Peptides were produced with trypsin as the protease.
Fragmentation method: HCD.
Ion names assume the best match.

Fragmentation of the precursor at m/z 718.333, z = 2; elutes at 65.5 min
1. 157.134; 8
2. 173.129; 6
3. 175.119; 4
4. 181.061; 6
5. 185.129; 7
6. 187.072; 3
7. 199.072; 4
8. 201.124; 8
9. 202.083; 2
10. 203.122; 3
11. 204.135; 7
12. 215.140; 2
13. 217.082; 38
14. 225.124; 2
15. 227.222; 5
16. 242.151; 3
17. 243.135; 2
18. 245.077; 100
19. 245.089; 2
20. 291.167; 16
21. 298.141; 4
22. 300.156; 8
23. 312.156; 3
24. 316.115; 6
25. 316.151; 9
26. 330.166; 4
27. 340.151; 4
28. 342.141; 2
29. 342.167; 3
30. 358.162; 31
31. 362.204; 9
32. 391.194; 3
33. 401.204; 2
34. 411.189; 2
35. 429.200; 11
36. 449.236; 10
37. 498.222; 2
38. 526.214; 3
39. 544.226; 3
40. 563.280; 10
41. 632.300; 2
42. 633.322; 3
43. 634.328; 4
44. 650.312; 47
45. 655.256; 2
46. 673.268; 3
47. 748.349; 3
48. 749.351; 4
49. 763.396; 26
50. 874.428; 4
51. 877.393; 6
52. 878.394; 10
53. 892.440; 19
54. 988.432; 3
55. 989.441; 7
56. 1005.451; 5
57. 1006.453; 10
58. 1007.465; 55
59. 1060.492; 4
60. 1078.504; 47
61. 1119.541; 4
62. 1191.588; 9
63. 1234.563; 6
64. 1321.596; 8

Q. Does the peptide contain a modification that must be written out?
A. Nope.

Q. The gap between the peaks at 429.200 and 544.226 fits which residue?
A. The difference is 115.026, which corresponds to aspartate (D), residue mass 115.027.

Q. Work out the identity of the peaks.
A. {"internal LA-CO": 157.134, "internal IS-CO": 173.129, "internal LA": 185.129, "internal AD": 187.072, "internal IS": 201.124, "internal SN": 202.083, "y_2": 204.135, "internal EL-CO": 215.140, "a_2": 217.082, "internal EL-H2O": 225.124, "internal EL": 243.135, "b_2": 245.077, "y_3": 291.167, "internal LAD": 300.156, "internal ADE": 316.115, "a_3": 330.166, "b_3-H2O": 340.151, "b_3": 358.162, "y_4": 362.204, "a_4": 401.204, "b_4-H2O": 411.189, "b_4": 429.200, "y_5": 449.236, "b_5-H2O": 526.214, "b_5": 544.226, "y_6": 563.280, "y_7-H2O": 632.300, "y_7": 650.312, "b_6-H2O": 655.256, "b_6": 673.268, "y_8": 763.396, "y_9-H2O": 874.428, "y_9": 892.440, "y_10": 1007.465, "y_11-H2O": 1060.492, "y_11": 1078.504, "y_12": 1191.588}

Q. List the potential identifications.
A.
1) DELADEISNSASGK (very strong, 99%)

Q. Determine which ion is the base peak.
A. m/z: 245.077 | Ion: b_2 | Description: the first 2 residues (DE), charge 1+

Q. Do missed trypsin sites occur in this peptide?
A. There are none.